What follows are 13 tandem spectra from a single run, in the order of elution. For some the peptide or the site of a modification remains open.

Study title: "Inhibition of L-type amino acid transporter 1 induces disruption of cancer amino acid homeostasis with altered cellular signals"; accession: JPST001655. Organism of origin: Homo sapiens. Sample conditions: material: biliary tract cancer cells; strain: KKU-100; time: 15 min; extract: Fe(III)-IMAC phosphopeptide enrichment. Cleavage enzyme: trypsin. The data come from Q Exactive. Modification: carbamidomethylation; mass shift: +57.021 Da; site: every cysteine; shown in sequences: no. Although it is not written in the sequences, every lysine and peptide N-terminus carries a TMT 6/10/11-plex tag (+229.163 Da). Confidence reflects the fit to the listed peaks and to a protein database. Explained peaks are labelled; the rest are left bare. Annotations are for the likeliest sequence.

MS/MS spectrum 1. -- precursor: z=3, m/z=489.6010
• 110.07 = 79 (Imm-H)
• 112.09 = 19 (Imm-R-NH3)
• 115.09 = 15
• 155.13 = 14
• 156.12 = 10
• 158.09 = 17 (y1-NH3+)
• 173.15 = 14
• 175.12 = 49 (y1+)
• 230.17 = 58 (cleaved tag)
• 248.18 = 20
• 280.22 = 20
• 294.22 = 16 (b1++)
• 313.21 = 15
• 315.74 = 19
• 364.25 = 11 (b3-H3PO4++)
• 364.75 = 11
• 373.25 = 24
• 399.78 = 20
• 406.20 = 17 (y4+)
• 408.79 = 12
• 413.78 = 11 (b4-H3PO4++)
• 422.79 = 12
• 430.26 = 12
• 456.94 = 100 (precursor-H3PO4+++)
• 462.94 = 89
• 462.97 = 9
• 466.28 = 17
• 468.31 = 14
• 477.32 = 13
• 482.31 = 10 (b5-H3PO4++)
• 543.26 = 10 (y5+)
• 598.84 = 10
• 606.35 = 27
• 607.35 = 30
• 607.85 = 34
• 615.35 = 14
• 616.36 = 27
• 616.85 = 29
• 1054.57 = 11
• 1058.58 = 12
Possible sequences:
1. KAS(+79.97)VHSSGR: strong

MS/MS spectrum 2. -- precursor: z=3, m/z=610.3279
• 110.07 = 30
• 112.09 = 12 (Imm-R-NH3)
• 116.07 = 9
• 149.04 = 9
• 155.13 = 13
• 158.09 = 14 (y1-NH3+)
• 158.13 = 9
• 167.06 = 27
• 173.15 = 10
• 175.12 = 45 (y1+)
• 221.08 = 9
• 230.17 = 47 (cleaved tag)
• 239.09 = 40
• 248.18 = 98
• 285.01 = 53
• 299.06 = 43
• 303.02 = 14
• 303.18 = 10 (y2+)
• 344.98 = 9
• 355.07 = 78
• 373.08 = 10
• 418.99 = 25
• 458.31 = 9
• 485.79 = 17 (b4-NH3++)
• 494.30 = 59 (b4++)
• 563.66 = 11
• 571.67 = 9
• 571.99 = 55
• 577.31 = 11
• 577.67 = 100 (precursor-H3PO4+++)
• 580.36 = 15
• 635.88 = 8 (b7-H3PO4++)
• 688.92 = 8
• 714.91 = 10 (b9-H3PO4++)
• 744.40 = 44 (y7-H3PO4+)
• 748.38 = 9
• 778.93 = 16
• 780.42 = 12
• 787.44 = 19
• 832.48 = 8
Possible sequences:
1. RKEDSLT(+79.97)ASQR: weak
2. RKEDS(+79.97)LTASQR: very weak
3. RKEDSLTAS(+79.97)QR: very weak
Too few site-determining ions to place the modification firmly.

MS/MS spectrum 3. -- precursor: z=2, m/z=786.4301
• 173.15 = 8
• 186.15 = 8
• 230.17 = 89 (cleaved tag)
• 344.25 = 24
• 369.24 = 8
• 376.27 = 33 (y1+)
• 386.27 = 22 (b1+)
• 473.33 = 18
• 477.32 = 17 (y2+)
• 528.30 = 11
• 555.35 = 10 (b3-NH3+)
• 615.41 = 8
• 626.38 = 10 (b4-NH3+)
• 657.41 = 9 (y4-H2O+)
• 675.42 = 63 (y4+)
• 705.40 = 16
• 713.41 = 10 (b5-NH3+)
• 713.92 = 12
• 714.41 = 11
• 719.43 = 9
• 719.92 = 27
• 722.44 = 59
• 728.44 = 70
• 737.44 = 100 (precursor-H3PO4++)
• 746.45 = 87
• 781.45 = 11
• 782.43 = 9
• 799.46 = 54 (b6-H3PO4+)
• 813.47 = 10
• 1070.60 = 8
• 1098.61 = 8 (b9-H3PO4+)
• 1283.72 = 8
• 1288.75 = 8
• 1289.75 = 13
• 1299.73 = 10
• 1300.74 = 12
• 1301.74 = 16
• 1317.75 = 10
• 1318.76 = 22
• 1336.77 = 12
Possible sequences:
1. RVSASS(+79.97)PTTK: strong

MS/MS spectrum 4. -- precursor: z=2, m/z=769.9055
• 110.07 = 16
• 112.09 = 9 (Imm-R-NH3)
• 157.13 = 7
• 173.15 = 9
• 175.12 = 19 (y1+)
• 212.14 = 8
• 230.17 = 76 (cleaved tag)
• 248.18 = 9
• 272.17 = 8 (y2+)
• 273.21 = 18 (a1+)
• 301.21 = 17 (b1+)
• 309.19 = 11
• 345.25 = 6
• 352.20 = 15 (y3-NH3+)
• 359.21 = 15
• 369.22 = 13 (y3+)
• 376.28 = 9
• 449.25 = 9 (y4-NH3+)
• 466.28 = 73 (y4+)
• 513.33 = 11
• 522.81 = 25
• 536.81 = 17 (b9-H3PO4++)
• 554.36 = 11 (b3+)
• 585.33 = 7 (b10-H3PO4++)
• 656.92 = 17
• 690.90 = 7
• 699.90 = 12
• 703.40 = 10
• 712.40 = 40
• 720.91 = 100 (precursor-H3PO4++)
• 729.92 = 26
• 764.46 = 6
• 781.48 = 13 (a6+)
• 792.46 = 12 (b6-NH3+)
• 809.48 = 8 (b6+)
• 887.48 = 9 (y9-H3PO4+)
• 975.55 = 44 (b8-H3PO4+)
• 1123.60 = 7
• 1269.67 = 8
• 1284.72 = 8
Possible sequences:
1. APRPSAPS(+79.97)PPPR: very strong

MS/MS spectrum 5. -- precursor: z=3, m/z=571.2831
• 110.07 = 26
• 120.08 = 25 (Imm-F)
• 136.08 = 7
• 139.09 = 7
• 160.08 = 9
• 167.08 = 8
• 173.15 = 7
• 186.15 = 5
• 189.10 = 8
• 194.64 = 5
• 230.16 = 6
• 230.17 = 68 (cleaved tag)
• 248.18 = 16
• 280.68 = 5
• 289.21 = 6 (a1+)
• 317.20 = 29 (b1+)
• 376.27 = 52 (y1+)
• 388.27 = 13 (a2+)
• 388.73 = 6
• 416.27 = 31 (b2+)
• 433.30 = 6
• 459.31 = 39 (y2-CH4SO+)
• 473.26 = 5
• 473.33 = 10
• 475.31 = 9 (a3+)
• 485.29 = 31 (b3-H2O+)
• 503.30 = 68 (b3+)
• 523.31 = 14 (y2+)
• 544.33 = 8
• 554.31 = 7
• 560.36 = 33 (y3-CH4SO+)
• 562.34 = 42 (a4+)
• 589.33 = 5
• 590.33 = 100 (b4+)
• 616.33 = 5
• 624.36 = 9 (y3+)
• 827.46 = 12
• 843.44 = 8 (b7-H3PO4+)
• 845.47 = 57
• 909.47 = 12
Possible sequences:
1. SVSSPS(+79.97)SFTM(+15.99)K: weak
2. SVSSPSS(+79.97)FTM(+15.99)K: weak
Too few site-determining ions to place the modification firmly.

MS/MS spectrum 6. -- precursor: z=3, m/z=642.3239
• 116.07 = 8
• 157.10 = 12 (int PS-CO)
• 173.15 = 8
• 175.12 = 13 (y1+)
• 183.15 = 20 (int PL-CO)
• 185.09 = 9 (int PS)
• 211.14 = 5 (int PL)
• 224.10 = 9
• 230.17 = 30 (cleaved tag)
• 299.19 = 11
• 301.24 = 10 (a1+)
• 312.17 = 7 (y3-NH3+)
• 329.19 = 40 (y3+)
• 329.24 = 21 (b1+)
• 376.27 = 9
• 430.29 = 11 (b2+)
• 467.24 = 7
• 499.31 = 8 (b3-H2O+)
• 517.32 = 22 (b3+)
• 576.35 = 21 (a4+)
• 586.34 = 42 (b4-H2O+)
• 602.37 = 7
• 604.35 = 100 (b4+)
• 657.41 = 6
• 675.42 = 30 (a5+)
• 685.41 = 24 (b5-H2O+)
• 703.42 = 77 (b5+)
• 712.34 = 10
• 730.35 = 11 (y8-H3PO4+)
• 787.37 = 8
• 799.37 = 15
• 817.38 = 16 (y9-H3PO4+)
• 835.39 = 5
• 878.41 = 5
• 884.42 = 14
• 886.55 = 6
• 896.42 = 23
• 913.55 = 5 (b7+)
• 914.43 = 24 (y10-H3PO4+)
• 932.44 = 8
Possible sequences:
1. VTSSVPLPSGSTSS(+79.97)PGR: moderate
2. VTSSVPLPSGS(+79.97)TSSPGR: very weak
3. VTSSVPLPSGSTS(+79.97)SPGR: very weak
4. VTSSVPLPSGST(+79.97)SSPGR: very weak
Too few site-determining ions to place the modification firmly.

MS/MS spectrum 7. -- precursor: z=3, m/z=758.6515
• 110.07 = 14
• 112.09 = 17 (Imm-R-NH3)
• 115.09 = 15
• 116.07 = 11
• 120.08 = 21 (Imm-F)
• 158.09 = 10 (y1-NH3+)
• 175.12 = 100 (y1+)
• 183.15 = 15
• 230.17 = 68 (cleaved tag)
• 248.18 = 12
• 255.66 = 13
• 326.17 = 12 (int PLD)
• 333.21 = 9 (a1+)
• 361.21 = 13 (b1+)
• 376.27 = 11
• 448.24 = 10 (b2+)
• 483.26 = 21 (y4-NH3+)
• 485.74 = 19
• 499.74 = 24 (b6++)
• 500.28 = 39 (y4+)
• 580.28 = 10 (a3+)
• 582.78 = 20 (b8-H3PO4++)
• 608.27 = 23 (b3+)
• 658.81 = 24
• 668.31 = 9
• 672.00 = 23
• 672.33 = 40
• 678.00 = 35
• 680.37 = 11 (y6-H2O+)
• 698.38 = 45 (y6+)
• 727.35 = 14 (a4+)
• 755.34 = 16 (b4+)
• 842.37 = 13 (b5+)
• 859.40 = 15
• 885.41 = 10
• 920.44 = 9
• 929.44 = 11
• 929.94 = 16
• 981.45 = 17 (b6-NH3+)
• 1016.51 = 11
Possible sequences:
1. MSCFSRPS(+79.97)M(+15.99)S(+79.97)PTPLDR: very strong

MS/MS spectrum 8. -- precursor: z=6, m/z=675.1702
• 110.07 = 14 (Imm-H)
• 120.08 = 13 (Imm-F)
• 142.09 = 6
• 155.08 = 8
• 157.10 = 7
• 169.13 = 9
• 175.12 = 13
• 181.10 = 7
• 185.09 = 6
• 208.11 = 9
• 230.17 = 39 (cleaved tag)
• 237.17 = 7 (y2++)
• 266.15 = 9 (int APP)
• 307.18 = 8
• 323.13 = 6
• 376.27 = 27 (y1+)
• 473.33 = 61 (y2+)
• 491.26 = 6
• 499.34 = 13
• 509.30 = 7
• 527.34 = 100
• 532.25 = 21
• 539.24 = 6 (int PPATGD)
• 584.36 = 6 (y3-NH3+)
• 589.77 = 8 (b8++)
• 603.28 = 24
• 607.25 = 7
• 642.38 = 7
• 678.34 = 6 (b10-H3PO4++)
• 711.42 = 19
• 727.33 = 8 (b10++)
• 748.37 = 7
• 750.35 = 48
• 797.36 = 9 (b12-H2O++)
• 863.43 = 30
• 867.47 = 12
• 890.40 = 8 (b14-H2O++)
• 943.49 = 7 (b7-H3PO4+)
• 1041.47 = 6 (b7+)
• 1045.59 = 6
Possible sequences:
1. TS(+79.97)SVVEEHFQASVSPTEAAPPATGDQSPGLGTQPK: very weak
2. TSS(+79.97)VVEEHFQASVSPTEAAPPATGDQSPGLGTQPK: very weak
3. T(+79.97)SSVVEEHFQASVSPTEAAPPATGDQSPGLGTQPK: very weak
Too few site-determining ions to place the modification firmly.

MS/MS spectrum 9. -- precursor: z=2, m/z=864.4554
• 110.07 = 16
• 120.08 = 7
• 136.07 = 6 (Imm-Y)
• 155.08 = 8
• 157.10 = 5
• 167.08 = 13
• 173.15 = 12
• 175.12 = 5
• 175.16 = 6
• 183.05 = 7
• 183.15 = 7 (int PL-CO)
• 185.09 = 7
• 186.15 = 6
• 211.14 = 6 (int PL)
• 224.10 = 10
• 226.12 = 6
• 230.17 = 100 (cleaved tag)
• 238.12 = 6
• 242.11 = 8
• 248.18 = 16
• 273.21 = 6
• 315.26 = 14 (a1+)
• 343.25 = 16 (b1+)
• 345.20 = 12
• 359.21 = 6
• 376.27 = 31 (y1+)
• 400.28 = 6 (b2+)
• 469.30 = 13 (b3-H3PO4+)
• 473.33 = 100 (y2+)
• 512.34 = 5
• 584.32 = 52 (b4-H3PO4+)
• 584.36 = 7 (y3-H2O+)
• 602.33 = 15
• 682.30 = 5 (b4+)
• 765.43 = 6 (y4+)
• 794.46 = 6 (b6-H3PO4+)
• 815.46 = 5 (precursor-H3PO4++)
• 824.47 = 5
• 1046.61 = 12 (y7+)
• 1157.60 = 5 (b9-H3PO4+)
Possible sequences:
1. IGS(+79.97)DPLAYEPK: very strong

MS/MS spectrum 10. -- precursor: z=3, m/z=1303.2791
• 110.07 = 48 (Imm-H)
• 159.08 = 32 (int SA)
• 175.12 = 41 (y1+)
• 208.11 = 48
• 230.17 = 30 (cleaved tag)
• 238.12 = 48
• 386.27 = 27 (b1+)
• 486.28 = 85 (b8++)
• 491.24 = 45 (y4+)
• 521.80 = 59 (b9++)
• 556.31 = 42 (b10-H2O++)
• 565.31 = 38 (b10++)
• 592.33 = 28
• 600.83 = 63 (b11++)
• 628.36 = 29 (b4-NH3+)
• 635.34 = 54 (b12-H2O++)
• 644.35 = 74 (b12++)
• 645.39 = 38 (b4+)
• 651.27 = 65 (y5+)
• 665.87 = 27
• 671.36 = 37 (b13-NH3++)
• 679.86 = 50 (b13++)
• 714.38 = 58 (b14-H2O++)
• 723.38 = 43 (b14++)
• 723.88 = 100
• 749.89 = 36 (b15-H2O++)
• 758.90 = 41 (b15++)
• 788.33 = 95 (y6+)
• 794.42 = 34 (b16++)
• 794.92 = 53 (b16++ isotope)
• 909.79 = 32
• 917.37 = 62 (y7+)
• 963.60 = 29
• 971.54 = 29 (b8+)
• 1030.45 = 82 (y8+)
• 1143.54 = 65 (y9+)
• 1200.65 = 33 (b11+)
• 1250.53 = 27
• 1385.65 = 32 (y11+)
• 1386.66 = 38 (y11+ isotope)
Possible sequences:
1. RSTAPSAAASASASAAASS(+79.97)PAGGGAEALELLEHCGVCR: moderate
2. RSTAPSAAASASASAAAS(+79.97)SPAGGGAEALELLEHCGVCR: very weak
Too few site-determining ions to place the modification firmly.

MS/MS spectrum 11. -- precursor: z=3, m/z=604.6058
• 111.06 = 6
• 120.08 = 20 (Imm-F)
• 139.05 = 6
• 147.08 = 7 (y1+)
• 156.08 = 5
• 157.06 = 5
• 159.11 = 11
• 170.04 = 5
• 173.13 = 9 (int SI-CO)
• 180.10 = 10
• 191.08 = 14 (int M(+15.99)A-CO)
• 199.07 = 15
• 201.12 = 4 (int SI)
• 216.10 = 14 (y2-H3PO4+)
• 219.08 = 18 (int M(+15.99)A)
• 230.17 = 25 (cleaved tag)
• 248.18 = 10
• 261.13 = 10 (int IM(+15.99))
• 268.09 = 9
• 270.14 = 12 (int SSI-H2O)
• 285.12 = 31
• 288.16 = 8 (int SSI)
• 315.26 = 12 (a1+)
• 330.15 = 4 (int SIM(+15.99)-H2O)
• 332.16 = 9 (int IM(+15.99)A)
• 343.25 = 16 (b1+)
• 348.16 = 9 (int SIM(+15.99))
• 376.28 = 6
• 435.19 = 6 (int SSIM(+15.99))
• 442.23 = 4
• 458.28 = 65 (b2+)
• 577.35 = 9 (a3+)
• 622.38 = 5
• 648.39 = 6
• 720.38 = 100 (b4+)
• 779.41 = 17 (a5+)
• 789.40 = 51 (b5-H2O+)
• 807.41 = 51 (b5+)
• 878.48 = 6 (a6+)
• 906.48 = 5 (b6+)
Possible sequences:
1. IDFDSVSSIM(+15.99)ASS(+79.97)Q: weak
2. IDFDSVS(+79.97)SIM(+15.99)ASSQ: very weak
3. IDFDSVSS(+79.97)IM(+15.99)ASSQ: very weak
4. IDFDSVSSIM(+15.99)AS(+79.97)SQ: very weak
Too few site-determining ions to place the modification firmly.

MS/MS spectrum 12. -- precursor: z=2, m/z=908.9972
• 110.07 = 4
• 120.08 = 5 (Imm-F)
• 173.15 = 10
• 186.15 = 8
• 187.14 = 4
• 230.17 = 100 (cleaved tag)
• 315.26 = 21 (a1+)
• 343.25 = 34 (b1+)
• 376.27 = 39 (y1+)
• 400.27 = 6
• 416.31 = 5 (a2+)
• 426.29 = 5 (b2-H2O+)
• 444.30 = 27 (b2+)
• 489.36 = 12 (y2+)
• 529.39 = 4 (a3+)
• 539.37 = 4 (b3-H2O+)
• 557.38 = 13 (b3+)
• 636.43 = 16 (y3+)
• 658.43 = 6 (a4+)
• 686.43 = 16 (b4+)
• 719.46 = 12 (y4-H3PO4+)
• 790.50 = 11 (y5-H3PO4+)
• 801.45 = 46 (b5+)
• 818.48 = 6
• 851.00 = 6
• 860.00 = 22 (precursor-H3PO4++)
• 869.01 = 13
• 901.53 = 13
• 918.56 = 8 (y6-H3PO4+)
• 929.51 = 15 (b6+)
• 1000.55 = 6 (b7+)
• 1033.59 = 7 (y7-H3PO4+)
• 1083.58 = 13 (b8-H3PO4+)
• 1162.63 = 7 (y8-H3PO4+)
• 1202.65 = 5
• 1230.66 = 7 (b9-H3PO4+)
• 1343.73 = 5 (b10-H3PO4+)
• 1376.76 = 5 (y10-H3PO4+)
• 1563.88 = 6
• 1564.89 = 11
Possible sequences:
1. LTLEDQAT(+79.97)FIK: very strong

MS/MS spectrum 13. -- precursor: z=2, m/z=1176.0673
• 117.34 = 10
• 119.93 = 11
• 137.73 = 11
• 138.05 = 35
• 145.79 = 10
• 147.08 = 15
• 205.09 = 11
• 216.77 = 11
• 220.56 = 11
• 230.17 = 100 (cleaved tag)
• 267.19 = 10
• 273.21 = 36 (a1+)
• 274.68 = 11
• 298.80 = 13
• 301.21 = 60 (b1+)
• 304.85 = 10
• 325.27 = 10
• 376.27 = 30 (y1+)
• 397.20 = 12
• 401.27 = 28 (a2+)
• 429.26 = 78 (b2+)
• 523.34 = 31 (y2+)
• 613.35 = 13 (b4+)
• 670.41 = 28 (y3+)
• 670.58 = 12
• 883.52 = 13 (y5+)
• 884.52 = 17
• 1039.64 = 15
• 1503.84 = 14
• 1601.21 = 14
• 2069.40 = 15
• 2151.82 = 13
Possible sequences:
1. AQPSS(+79.97)SEDELDNVFFK: weak
2. AQPSSS(+79.97)EDELDNVFFK: very weak
Too few site-determining ions to place the modification firmly.